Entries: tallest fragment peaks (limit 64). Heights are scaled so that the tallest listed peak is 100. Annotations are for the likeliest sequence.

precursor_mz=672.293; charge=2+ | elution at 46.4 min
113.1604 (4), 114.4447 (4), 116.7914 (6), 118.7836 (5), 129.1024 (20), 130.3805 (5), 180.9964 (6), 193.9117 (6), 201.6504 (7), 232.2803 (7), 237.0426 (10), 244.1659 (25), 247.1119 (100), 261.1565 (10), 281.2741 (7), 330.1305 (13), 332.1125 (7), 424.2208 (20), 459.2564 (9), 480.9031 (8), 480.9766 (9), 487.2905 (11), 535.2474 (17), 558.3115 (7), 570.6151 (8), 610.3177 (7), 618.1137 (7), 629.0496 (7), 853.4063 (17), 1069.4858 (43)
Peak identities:
129.1024 → y1-H2O
247.1119 → a2
261.1565 → y3
332.1125 → internal-SED
424.2208 → y4
535.2474 → y9++
610.3177 → y5
853.4063 → y7
1069.4858 → y9
Likeliest peptide: C(+58.01)ISEDQK(+58.01)YGGK [fair, 75%]
Neutral mass: 1342.571 Da

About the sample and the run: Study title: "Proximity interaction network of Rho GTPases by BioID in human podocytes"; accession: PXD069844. The sample comes from Homo sapiens. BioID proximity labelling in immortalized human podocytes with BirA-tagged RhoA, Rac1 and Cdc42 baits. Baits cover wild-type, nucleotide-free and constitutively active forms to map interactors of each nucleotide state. Sample details: material: immortalized podocytes, streptavidin pulldown; treatment: BioID bait Rac1; genotype: nucleotide-free mutant. Proteins were subjected to digestion with trypsin. Instrument of acquisition: Orbitrap Fusion.